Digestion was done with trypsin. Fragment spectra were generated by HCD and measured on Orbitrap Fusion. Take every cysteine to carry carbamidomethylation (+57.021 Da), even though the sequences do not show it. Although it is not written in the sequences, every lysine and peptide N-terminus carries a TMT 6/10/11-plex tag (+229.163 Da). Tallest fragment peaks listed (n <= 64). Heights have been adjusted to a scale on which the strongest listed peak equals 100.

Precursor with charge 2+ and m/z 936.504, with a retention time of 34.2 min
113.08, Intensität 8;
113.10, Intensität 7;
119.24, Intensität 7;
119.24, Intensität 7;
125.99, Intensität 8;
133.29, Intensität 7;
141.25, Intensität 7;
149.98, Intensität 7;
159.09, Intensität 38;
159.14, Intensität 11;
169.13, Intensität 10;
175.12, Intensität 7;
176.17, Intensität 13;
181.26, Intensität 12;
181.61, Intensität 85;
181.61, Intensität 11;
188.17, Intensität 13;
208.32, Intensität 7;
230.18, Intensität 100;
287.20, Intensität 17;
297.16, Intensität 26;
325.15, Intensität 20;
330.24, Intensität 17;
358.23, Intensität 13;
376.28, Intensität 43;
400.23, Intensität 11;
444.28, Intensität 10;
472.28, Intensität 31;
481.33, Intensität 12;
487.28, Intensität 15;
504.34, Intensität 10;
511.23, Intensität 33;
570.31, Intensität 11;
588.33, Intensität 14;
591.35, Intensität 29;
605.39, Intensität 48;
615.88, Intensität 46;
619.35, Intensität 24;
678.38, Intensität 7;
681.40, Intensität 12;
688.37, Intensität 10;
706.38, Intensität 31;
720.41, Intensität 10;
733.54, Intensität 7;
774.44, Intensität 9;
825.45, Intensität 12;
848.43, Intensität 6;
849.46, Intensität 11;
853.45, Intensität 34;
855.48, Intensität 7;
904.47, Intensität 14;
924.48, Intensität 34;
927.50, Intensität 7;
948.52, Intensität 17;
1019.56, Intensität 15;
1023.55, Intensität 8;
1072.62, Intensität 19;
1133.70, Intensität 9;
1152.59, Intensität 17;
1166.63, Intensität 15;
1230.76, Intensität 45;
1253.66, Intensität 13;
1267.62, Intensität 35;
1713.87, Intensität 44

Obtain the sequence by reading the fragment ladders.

The precursor at m/z 936.504 with charge 2+ has a neutral mass of 1870.993 Da.

y ladder, starting at 19.018 for water plus a proton, read from the C-terminus:
y1 376.28: +357.26 = K(+229.16)
y2 504.34: +128.06 = Q
y3 605.39: +101.05 = T
y4 720.41: +115.02 = D
y5 849.46: +129.05 = E
y6 948.52: +99.06 = V
y7 1019.56: +71.04 = A
y8 1166.63: +147.07 = F
y9 1253.66: +87.03 = S
From the final y ion to the full peptide (MH+): 618.34 = residues not identified by this step

From the N-terminus, the b series, with one proton (1.007) as its origin:
b1 287.20: +286.19 = G with the terminal +229.16
b2 358.23: +71.03 = A
b3 472.28: +114.05 = N
b4 619.35: +147.07 = F
b5 706.38: +87.03 = S
b6 853.45: +147.07 = F
b7 924.48: +71.03 = A
b8 1023.55: +99.07 = V
b9 1152.59: +129.04 = E
b10 1267.62: +115.03 = D
Gap between the last b ion and the whole peptide (MH+, less water): 586.37 = residues not identified by this step

The matching sequence is GANFSFAVEDTQK, which has a calculated mass of 1870.983 Da.

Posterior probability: 0.99
Marked peaks: 605.39 y3+; 376.28 y1+; 1267.62 b10+; 924.48 b7+; 853.45 b6+; 706.38 b5+; 472.28 b3+; 591.35 a4+; 619.35 b4+; 287.20 b1+; 948.52 y6+; 1152.59 b9+; 330.24 a2+; 1166.63 y8+; 1019.56 y7+; 1253.66 y9+; 358.23 b2+; 825.45 a6+; 849.46 y5+; 688.37 b5-H2O+; 720.41 y4+; 504.34 y2+; 444.28 a3+; 1023.55 b8+; 678.38 a5+; 927.50 precursor-H2O++